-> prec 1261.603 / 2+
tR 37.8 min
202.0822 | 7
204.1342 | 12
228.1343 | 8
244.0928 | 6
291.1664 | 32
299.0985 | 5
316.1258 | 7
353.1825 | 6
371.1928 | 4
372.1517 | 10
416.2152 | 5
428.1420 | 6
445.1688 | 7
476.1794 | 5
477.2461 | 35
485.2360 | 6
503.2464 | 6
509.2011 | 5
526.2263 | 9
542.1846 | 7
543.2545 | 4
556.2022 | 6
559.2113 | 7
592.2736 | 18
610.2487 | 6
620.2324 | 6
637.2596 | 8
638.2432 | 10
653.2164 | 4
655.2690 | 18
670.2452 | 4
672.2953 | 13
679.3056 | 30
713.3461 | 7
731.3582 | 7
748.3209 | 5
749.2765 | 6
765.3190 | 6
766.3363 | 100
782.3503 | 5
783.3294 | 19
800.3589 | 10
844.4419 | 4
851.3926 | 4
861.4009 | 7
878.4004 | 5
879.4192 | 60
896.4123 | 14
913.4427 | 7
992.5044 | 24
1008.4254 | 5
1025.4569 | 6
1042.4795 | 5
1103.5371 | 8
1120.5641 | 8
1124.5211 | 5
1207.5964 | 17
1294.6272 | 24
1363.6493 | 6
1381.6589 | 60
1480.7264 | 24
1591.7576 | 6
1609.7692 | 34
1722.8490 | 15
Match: LNSNNEQIEVSSSQIISSDWSGK
Assignment confidence: 99%
Modifications: none; Elemental formula: C105H168N30O42; Monoisotopic mass: 2521.1932 Da; Explained intensity: 84%; Source protein: Trimeric autotransporter adhesin (Fjoh_2050, A5FI90); Protein positions: 333-355
Annotated peaks: 202.0822 is int(NS) | 204.1342 is y2 | 228.1343 is b2 | 244.0928 is int(NE) | 291.1664 is y3 | 316.1258 is int(NSN) | 353.1825 is int(EQI-H2O) | 371.1928 is int(EQI) | 372.1517 is int(NEQ) | 416.2152 is int(SSQI) | 445.1688 is int(SNNE) | 476.1794 is int(SSDW) | 477.2461 is y4 | 485.2360 is int(NEQI) | 526.2263 is b5-NH3 | 543.2545 is b5 | 592.2736 is y5 | 655.2690 is b6-NH3 | 672.2953 is b6 | 679.3056 is y6 | 748.3209 is y7-H2O | 766.3363 is y7 | 782.3503 is b7-H2O | 783.3294 is b7-NH3 | 800.3589 is b7 | 879.4192 is y8 | 896.4123 is b8-NH3 | 913.4427 is b8 | 992.5044 is y9 | 1025.4569 is b9-NH3 | 1042.4795 is b9 | 1103.5371 is y10-NH3 | 1120.5641 is y10 | 1124.5211 is b10-NH3 | 1207.5964 is y11 | 1294.6272 is y12 | 1363.6493 is y13-H2O | 1381.6589 is y13 | 1480.7264 is y14 | 1591.7576 is y15-H2O | 1609.7692 is y15 | 1722.8490 is y16

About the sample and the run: Organism(s): Flavobacterium johnsoniae UW101. Cleaved with trypsin. Data acquired on Orbitrap Fusion Lumos.